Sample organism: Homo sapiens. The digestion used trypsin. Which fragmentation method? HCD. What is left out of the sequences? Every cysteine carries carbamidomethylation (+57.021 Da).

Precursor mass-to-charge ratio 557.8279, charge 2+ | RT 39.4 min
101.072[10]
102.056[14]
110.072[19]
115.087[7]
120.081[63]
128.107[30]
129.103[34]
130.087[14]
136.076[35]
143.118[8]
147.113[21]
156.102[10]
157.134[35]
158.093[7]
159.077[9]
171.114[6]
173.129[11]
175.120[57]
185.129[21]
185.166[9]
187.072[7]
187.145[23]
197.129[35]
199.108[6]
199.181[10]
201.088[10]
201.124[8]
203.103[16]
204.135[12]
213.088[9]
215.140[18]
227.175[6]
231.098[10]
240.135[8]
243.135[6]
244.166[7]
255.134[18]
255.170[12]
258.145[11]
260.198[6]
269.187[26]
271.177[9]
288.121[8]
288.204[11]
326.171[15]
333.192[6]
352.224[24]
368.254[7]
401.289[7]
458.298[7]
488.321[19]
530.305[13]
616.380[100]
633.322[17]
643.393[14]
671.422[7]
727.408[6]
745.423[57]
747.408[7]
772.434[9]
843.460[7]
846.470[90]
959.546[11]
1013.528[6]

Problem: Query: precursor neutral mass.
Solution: 1113.641 Da [(m/z − 1.00728) × 2].

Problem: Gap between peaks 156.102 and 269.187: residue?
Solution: Observed difference: 113.085. Matching residue: leucine or isoleucine (L/I). Residue mass: 113.084.

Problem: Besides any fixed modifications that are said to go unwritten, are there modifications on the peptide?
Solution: Affirmative: acetylation on the N-terminus.

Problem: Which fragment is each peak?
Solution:
175.120  y1
288.204  y2
401.289  y3
488.321  y4
616.380  y6
745.423  y7
846.470  y8
959.546  y9
156.102  b1
269.187  b2
158.093  y1-17
271.177  y2-17
727.408  y7-18
352.224  b3-18
128.107  a1
159.077  internal AS
173.129  internal SI-28
187.072  internal EG
187.145  internal IT-28
197.129  internal IT-18
199.181  internal IL-28
201.124  internal SI
203.103  internal TE-28
213.088  internal TE-18
215.140  internal IT
227.175  internal IL
231.098  internal TE
288.121  internal TEG
102.056  immonium E

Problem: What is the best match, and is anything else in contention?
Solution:
1. [Acetyl]-IITEGASILR - 99%

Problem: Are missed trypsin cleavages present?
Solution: Missed cleavages: none.

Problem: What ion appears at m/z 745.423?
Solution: The peak at m/z 745.423 is the ion y7, which here means the last 7 residues (EGASILR), charge 1+.